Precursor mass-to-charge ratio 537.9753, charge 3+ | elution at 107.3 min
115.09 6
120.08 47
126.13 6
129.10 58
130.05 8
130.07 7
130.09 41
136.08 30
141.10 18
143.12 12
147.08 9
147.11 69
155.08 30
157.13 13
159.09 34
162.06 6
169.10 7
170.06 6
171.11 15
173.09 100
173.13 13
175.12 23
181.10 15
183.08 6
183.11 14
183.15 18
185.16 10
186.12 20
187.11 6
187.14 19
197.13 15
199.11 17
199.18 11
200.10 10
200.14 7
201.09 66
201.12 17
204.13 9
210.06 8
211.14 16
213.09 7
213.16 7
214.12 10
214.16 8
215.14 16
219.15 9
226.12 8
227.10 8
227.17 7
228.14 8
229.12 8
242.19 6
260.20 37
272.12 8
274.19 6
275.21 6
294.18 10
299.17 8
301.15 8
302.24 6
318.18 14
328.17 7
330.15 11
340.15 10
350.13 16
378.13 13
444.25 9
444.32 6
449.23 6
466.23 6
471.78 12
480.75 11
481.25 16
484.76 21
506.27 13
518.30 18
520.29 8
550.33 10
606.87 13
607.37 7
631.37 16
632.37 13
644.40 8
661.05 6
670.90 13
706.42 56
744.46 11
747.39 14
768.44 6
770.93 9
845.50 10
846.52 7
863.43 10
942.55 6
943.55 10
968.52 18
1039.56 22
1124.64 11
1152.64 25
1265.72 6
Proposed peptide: AEAQIRAEVAEALIK
Confidence in the match: 0.99
Other candidates: none found
PTMs: none
Chemical formula: C70H122N20O23
Mass error: +3.0 ppm
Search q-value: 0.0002
Protein: ATP synthase subunit delta, mitochondrial (F58F12.1, Q09544)
Protein's organism: Caenorhabditis elegans
Precursor neutral mass: 1610.904 Da
Residues the ladder does not order: A7-V9
Interpreted peaks: 129.10: y1-H2O; 130.09: y1-NH3; 147.11: y1; 173.09: a2; 183.08: b2-H2O; 187.14: y3 2+; 201.09: b2; 242.19: y2-H2O; 260.20: y2; 272.12: b3; 444.32: y4; 484.76: b9 2+; 550.33: y10 2+; 606.87: y11 2+; 644.40: y6; 670.90: y12 2+; 706.42: y13 2+; 770.93: y14 2+; 943.55: y9; 968.52: b9; 1039.56: b10
Probably mixed in: MPTILSINGK/2 at m/z 537.31, with 204.13: y2; 318.18: y3; 330.15: b3; 518.30: y5; 631.37: y6; 845.50: y8

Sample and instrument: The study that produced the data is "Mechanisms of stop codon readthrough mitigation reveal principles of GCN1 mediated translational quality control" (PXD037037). The study covers Caenorhabditis elegans and Homo sapiens. Protease: trypsin. The instrument in this experiment was Q Exactive HF; ions were fragmented by HCD.